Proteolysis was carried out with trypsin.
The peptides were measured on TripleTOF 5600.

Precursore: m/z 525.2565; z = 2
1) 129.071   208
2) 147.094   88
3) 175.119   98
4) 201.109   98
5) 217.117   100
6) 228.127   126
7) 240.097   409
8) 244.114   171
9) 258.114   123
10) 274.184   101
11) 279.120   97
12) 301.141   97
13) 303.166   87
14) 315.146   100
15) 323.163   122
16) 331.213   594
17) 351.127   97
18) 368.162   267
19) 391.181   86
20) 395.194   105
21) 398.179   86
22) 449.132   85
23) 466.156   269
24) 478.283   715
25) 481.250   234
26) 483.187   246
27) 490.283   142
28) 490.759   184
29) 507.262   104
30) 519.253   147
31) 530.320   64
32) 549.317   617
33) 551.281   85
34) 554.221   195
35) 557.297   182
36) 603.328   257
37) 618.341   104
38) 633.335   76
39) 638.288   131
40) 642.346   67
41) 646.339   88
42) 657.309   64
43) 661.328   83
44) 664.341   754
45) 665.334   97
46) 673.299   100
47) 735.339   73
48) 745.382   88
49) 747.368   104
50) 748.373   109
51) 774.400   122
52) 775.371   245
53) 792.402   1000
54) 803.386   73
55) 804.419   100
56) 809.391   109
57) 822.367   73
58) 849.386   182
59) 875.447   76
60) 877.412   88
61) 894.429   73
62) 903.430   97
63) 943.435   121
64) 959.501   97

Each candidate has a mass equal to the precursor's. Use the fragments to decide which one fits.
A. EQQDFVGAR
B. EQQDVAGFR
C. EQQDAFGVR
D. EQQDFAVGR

Candidate C. The b and y ion matches total 5 for A, 5 for B, 8 for C and 6 for D.

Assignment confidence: 0.99
Marked peaks:
y7	792.40
y6	664.34
y4	478.28
y5	549.32
y3	331.21
b2-18	240.10
b3-18	368.16
b4-18	483.19
y7-17	775.37
b5-18	554.22
b2	258.11
y7-18	774.40
y2	274.18
y1	175.12
y8-17	903.43
y6-18	646.34